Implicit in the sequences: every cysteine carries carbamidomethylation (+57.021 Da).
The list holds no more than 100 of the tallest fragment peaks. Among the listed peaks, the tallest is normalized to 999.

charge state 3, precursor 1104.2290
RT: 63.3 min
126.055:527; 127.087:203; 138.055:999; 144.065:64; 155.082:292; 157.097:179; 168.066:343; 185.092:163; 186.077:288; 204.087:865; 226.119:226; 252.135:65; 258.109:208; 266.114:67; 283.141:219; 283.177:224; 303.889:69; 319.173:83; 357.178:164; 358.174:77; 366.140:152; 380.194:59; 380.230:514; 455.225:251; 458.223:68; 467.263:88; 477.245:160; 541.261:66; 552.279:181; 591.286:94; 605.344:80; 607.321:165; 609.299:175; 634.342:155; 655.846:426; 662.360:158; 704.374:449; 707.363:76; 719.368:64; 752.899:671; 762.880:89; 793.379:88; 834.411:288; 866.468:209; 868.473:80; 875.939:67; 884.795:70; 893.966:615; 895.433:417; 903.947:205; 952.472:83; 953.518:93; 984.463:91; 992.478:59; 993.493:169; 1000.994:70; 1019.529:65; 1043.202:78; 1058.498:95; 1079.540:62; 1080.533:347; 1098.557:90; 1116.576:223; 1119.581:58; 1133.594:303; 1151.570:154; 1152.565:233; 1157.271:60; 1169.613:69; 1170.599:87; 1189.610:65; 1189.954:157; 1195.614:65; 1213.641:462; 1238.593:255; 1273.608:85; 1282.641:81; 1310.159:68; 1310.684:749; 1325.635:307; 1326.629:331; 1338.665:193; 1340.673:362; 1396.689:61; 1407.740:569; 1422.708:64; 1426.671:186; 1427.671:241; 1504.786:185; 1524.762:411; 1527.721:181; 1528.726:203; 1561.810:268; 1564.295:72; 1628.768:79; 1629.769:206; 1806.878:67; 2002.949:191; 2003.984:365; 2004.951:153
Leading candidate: SPPGKPQGPPPQGGNQPQGPPPPPGKPQGPPPQGG
Confidence: 0.99
Formula: C147H224N44O44
Theoretical neutral mass: 3309.6643 Da
Precursor error: +0.3 ppm
Intensity explained: 46%
Backbone bonds with an ion: 18 of 34
Matched peaks:
157.097: a2
185.092: b2
252.135: int PPG
283.141: int PQG
283.177: int PGK
358.174: y4
380.194: int PQGP
380.230: int PPGK
455.225: y5
467.263: b5
477.245: int PQGPP
552.279: y6
605.344: int PPGKPQ
607.321: y13(2+)
609.299: y7
655.846: y14(2+)
704.374: y15(2+)
752.899: y16(2+)
762.880: b16(2+)
834.411: y9
893.966: y19(2+)
895.433: b19-NH3(2+)
903.947: b19(2+)
952.472: b20(2+)
992.478: b21-NH3(2+)
1000.994: b21(2+)
1019.529: y11
1098.557: precursor-NH3(3+)
1116.576: y12
1151.570: b12-NH3
1213.641: y13
1282.641: b14
1310.159: y28(2+)
1310.684: y14
1396.689: b15
1407.740: y15
1422.708: y30(2+)
1504.786: y16
1524.762: b16
1561.810: y17
1806.878: b19

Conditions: Derived from Homo sapiens. Experimental condition: material: stimulated saliva; extract: LysC and trypsin digest; method: nano-LC C18 reversed phase, Q Exactive HF, top12 DDA HCD. The peptide ions were fragmented by HCD.